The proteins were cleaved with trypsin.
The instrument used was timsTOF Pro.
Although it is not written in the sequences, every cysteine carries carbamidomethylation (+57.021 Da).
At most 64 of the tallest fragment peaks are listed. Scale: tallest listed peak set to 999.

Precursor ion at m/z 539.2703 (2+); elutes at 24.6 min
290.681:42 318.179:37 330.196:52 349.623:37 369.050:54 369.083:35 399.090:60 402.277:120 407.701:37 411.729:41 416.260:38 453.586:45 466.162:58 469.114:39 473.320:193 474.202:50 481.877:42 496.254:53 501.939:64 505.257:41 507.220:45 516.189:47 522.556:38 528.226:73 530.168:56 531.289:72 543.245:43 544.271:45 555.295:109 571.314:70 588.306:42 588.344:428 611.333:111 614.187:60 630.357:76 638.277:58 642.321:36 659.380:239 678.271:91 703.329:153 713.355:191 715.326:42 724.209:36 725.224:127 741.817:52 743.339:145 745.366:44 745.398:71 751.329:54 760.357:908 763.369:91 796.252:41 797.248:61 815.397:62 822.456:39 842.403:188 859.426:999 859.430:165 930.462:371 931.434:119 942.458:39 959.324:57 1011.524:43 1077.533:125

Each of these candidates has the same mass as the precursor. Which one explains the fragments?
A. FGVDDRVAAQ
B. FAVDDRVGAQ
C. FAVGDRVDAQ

The answer is C, FAVGDRVDAQ.

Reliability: 99%
Fragment ions: [(588.306, "y5"), (703.329, "y6"), (760.357, "y7"), (859.426, "y8"), (930.462, "y9"), (318.179, "b3"), (745.398, "b7"), (1077.533, "precursor")]